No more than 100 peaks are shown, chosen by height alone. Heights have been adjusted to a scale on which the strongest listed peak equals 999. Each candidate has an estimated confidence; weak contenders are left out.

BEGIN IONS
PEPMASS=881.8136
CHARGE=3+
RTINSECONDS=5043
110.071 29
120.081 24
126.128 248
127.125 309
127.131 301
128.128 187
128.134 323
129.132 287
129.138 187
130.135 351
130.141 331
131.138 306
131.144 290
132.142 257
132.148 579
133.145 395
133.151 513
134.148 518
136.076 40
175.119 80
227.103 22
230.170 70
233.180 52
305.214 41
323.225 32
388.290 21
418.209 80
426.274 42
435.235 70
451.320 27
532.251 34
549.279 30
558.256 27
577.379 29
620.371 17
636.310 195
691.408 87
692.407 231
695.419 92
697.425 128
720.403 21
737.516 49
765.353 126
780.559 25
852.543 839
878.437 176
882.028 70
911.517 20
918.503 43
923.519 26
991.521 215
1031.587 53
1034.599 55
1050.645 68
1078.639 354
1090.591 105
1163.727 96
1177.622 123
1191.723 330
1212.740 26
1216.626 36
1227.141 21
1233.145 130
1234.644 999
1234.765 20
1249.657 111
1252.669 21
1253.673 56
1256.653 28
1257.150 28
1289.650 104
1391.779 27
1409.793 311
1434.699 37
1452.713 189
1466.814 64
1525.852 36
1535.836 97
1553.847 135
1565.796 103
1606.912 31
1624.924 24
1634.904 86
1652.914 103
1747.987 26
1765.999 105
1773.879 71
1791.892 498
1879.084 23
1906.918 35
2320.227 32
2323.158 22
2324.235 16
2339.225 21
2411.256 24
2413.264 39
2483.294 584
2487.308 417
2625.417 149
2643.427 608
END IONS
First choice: (tmtpro)-K(tmtpro)DPELW(diox)GSVLLESNPYR (0.90)
PTMs: a TMTpro tag on the N-terminus, a TMTpro tag on K1 and dioxidation on W6; Molecular formula: C107[13C]14H189N25[15N]4O36; Monoisotopic mass: 2642.4201 Da; Precursor mass error: -0.4 ppm; Cleavages seen: 14 of 16; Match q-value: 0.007; Source protein: Clathrin heavy chain 1 (Cltc, P11442); Taxon: Rattus norvegicus; Observed mass: 2642.419 Da; Stretches of unproven order: P3-E4, P15-Y16
Assigned peaks: y(11) 1234.64, b(2) 852.54, precursor 2643.43, reporter ion 132.15, reporter ion 134.15, reporter ion 133.15, y(15) 1791.89, reporter ion 133.15, b(4) 1078.64, reporter ion 130.14, reporter ion 130.14, b(5) 1191.72, reporter ion 128.13, b(6) 1409.79, reporter ion 127.13, reporter ion 131.14, reporter ion 127.13, reporter ion 131.14, reporter ion 129.13, reporter ion 132.14, reporter ion 126.13, y(8) 991.52, y(5) 636.31, y(12) 1452.71, reporter ion 128.13, reporter ion 129.14, y(7) 878.44, b(8) 1553.85, y(6) 765.35, y(10) 1177.62, b(10) 1766.00, y(9) 1090.59, y(13) 1565.80, b(9) 1652.91, b(8)-H2O 1535.84, a(5) 1163.73, b(9)-H2O 1634.90, y(3)-NH3 418.21, y(1) 175.12, y(15)-H2O 1773.88, y(3) 435.24, a(4) 1050.65, b(7) 1466.81, b(1) 737.52, whole tag 305.21, Imm-Y 136.08, y(12)-H2O 1434.70, a(8) 1525.85, y(11)-H2O 1216.63, y(16) 1906.92, y(4)-NH3 532.25, y(4) 549.28, PELW(diox) internal 558.26, b(6)-H2O 1391.78, b(10)-H2O 1747.99, a(9) 1624.92, b(11) 1879.08, PE internal 227.10

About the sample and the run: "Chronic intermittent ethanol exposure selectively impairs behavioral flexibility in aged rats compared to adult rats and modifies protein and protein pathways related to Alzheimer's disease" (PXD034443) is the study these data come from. Species: Rattus norvegicus. Conditions of this sample: material: hippocampus; time: young adult (8 weeks old at start); tmt mix: ethanol gavage and water gavage rats; fraction: 5. Proteins were cut into peptides with trypsin. Instrument for these spectra: Q Exactive HF.